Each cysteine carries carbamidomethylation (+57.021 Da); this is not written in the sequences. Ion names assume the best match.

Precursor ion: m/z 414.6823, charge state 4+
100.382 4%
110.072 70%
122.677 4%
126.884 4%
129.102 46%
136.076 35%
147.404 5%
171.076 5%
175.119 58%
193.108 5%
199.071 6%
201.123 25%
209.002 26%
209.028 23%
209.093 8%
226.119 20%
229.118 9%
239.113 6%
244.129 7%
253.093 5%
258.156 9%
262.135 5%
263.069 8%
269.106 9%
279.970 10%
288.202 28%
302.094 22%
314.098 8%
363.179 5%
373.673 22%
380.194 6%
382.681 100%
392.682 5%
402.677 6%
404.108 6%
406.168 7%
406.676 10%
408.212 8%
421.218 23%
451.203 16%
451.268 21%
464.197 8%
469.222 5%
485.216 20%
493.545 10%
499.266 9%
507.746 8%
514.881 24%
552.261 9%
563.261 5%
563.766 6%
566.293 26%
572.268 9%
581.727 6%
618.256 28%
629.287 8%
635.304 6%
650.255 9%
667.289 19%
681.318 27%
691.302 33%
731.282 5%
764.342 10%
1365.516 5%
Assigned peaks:
immonium H: 110.072
immonium Y: 136.076
y1: 175.119
a2: 201.123
b2: 229.118
y2-CH4SO: 258.156
y3-CH4SO: 421.218
y3: 485.216
y11^3: 514.881
y4-CH4SO: 552.261
y8^2: 581.727
y9-CH4SO^2: 618.256
y9^2: 650.255
y5-CH4SO: 667.289
y5: 731.282
Hits: {"IDKHMYHDMYM[Oxidation]R": "55%", "IDKHMYHDM[Oxidation]YMR": "40%"}
The fragments leave the site open.
Observed mass: 1654.700 Da

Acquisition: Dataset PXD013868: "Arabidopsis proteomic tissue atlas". Sample: Arabidopsis thaliana. Sample conditions: strain: Columbia-0; genotype: wild type. Enzymatic digestion was performed using trypsin. Instrument = Q Exactive HF; fragmentation = HCD.